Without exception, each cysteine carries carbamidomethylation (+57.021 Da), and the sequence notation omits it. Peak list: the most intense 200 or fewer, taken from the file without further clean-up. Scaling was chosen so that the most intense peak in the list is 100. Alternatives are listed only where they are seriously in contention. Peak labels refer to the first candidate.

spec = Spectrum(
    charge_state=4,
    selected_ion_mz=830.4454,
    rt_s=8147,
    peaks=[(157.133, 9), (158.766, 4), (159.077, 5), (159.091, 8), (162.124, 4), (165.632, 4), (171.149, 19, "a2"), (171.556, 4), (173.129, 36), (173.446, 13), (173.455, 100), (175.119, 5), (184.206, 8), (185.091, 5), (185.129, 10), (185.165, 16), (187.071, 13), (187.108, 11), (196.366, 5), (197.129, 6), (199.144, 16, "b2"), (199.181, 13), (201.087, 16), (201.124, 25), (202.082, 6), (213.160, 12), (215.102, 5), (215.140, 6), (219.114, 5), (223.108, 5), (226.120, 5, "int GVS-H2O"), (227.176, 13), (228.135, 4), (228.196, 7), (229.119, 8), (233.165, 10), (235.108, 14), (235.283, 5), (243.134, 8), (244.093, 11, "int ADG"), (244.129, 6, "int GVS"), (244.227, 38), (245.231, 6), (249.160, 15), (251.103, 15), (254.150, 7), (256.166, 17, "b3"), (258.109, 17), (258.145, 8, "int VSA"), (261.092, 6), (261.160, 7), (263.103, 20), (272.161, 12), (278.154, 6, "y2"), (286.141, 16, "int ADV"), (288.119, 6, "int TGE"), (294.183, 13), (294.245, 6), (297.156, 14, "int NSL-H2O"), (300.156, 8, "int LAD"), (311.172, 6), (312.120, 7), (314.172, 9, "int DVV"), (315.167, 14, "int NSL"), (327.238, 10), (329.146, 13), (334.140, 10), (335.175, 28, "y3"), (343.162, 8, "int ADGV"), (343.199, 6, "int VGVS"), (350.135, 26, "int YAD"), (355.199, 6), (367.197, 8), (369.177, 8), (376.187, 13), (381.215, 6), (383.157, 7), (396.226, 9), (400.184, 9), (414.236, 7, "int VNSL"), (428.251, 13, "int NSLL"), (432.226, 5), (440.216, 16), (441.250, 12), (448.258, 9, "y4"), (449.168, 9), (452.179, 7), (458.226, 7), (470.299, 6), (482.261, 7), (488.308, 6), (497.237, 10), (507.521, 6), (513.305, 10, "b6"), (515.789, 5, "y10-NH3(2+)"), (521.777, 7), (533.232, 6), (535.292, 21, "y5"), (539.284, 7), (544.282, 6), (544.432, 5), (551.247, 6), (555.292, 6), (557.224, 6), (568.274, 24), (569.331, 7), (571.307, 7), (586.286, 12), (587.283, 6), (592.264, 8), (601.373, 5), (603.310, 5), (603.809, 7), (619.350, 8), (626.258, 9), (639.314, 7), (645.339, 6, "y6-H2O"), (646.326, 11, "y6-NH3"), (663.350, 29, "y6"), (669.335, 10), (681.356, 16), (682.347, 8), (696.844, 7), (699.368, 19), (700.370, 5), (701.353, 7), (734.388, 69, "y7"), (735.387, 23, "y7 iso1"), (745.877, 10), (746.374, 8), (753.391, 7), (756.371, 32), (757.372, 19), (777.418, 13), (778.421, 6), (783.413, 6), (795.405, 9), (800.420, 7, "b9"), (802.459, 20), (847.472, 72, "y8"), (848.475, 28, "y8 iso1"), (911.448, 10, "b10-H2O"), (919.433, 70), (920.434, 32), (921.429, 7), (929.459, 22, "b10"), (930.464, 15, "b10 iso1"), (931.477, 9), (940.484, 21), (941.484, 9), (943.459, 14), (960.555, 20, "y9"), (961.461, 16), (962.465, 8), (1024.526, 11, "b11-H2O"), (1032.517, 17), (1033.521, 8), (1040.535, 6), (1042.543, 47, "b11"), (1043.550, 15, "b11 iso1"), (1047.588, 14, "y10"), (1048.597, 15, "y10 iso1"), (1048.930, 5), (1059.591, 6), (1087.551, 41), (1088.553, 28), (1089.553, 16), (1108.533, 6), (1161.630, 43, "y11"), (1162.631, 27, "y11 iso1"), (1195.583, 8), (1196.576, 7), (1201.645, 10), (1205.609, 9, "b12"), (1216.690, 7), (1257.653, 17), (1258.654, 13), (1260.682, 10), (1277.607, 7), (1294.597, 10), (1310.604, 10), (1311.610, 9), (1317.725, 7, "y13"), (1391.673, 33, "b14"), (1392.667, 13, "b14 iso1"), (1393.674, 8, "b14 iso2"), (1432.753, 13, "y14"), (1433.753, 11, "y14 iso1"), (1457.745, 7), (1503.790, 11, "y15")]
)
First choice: VVGVSATGEELYADVVILADGVNSLLAQSLGMK 99%
PTMs: none; Theoretical neutral mass: 3317.7429 Da; Error: +2.9 ppm; Intensity explained: 36%; Backbone bonds with an ion: 21 of 32; Source protein: FAD dependent oxidoreductase (fixC, D5REM2); Organism: Fusobacterium nucleatum; Residues the ladder does not order: V4-A6, T7-E9, A13-D14, V15-L18, G21-V22, M32-K33
Probably co-isolated: QAEASVLFDFADYIYSNNFFK [z=3] - y2 294.183, b3 329.146, b4 400.184, y3 441.250, y4 555.292, b6 586.286, y5 669.335, b7 699.368, y6 756.371, y7 919.433, b9 961.461, y8 1032.517, b10 1108.533, y9 1195.583, b12 1294.597, y10 1310.604

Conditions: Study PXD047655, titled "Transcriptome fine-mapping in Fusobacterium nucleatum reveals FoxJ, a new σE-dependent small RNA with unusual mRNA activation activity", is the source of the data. In terms of species, the sample is from Fusobacterium nucleatum subsp. nucleatum ATCC 23726. Peptides were produced with trypsin as the protease. Which instrument and fragmentation? Orbitrap Fusion and HCD.